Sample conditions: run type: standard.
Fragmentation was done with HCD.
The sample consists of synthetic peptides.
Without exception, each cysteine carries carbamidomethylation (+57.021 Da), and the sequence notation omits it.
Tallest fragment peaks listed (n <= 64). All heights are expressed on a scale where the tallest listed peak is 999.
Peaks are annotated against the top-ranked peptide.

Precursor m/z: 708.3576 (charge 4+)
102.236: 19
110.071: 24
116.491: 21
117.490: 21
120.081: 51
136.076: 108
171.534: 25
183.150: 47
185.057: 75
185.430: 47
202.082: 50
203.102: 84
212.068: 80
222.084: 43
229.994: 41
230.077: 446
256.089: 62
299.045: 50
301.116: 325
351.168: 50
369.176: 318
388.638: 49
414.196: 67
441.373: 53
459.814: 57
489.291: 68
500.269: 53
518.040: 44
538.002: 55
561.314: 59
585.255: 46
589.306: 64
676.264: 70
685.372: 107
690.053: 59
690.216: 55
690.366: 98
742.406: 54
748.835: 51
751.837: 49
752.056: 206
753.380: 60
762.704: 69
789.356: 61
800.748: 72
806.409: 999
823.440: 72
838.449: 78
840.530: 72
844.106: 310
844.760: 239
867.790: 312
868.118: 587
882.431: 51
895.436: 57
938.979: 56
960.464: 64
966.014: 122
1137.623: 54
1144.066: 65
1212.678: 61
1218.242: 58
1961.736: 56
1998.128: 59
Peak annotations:
500.269  y(5)
840.530  y(8) +LVK
489.291  y(9)++ +H
561.314  y(11)++ +SG
685.372  y(13)++ +TF
823.440  y(15)++ +YI
966.014  y(18)++ +GDL
752.056  y(21)+++ +GEH
806.409  y(22)+++ +Y
844.106  y(23)+++ +I
867.790  y(24)+++ +A
230.077  b(2) +DN
301.116  b(3) +A
414.196  b(4) +I
212.068  b(2)-H2O
202.082  a(2)
369.176  int PAAE
110.071  imm H
120.081  imm F
136.076  imm Y
868.118  y(24)+++ isotope
Possible peptides:
* DNAIYGEHGDLYITFSGHLVKPAAEL [90%]
Precursor error: +1.4 ppm
Backbone bonds with an ion: 11 of 25
Neutral mass: 2829.401 Da
Stretches of unproven order: D1-N2, G6-H8, G9-L11, Y12-I13, T14-F15, S16-G17, L19-K21, P22-L26